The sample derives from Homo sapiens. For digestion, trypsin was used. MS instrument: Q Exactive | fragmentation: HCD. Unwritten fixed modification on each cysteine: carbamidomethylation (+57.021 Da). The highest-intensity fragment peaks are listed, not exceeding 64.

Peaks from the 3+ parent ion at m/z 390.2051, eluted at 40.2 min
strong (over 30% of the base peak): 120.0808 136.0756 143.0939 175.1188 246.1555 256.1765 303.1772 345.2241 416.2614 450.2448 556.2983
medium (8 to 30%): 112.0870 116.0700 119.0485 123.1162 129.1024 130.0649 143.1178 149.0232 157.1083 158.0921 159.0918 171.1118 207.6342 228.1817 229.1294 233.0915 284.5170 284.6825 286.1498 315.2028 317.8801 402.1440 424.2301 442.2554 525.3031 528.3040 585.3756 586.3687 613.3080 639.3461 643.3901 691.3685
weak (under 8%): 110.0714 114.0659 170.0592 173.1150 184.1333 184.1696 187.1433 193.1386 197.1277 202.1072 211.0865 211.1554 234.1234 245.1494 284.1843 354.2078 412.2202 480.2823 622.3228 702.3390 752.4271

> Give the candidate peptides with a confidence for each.
1. RVWNYFQR [0.99]

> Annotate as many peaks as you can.
ion	m/z
y1	175.12
y2	303.18
y3	450.24
y4	613.31
b2	256.18
b3	442.26
b4	556.30
y1-18	157.11
y1-17	158.09
y2-17	286.15
b2-17(2+)	120.08
b5-17	702.34
a2	228.18
a4	528.30
imm(R-17)	112.09
imm(Y)	136.08
imm(W)	159.09

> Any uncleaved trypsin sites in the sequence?
1 missed: after R1.